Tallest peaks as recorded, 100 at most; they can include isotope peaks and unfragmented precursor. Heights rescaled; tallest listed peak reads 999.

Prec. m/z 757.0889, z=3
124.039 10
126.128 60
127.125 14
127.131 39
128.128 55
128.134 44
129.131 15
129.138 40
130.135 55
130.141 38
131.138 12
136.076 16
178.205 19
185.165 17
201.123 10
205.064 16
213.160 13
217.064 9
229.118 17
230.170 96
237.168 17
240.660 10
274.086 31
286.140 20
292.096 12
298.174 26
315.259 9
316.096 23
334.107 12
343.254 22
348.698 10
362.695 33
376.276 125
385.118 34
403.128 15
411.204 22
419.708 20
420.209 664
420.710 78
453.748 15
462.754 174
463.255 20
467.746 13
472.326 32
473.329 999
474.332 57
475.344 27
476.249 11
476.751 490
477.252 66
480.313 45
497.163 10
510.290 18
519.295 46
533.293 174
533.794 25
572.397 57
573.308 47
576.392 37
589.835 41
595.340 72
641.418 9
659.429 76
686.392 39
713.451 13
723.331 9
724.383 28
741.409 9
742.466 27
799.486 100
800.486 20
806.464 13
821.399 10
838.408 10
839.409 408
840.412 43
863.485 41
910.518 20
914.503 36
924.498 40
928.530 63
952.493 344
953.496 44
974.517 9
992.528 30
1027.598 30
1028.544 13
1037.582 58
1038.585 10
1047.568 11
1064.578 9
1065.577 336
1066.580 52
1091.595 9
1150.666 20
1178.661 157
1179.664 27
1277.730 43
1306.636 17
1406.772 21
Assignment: [TMT6plex]-LHDEDLLLVEGM[Oxidation]SVPK[TMT6plex], very strong
Mods: a TMT 6/10/11-plex tag on the N-terminus, oxidation on M12 and a TMT 6/10/11-plex tag on K16 | Theoretical neutral mass: 2268.2441 Da | Error: +0.3 ppm | Cleavages seen: 15 of 15 | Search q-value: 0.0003 | From protein: Bifunctional UDP-N-acetylglucosamine 2-epimerase/N-acetylmannosamine kinase (Gne, Q91WG8) | Location: 603-618 | Precursor neutral mass: 2268.245 Da
Interpreted peaks: 376.276 is y1+; 473.329 is y2+; 237.168 is y2++; 572.397 is y3+; 659.429 is y4+; 806.464 is y5+; 863.485 is y6+; 992.528 is y7+; 1091.595 is y8+; 343.254 is b1+; 480.313 is b2+; 240.660 is b2++; 595.340 is b3+; 298.174 is b3++; 724.383 is b4+; 362.695 is b4++; 839.409 is b5+; 420.209 is b5++; 952.493 is b6+; 476.751 is b6++; 1065.577 is b7+; 533.293 is b7++; 1178.661 is b8+; 589.835 is b8++; 1277.730 is b9+; 1406.772 is b10+; 641.418 is y4-H2O+; 742.466 is y5-CH4SO+; 799.486 is y6-CH4SO+; 928.530 is y7-CH4SO+; 974.517 is y7-H2O+; 1027.598 is y8-CH4SO+; 821.399 is b5-H2O+; 411.204 is b5-H2O++; 467.746 is b6-H2O++; 1047.568 is b7-H2O+; 315.259 is a1+; 924.498 is a6+; 1037.582 is a7+; 1150.666 is a8+; 185.165 is internal LV-CO; 201.123 is internal DL-CO; 205.064 is internal GM[Oxidation]; 213.160 is internal LV; 229.118 is internal DL; 274.086 is internal GM[Oxidation]S-H2O; 286.140 is internal VEG; 292.096 is internal GM[Oxidation]S; 316.096 is internal EGM[Oxidation]-H2O; 334.107 is internal EGM[Oxidation]; 497.163 is internal HDED; 230.170 is cleaved tag; 126.128 is reporter ion; 127.125 is reporter ion; 127.131 is reporter ion; 128.128 is reporter ion; 128.134 is reporter ion; 129.131 is reporter ion; 129.138 is reporter ion; 130.135 is reporter ion; 130.141 is reporter ion; 131.138 is reporter ion; 420.710 is b5++ iso1; 474.332 is y2+ iso1; 477.252 is b6++ iso1; 533.794 is b7++ iso1; 800.486 is y6-CH4SO+ iso1; 840.412 is b5+ iso1; 953.496 is b6+ iso1; 1038.585 is a7+ iso1; 1066.580 is b7+ iso1; 1179.664 is b8+ iso1

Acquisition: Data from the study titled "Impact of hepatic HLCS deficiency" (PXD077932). The sample comes from Mus musculus. Sample conditions: run type: fraction series; material: liver; genotype: Hlcs floxed; time: 24 h fasted; tmt mix: eGFP-injected control and iCre-injected Hlcs liver knockout; fraction: 14. Peptides were generated by digestion with trypsin. Which instrument and fragmentation? Orbitrap Fusion Lumos and HCD.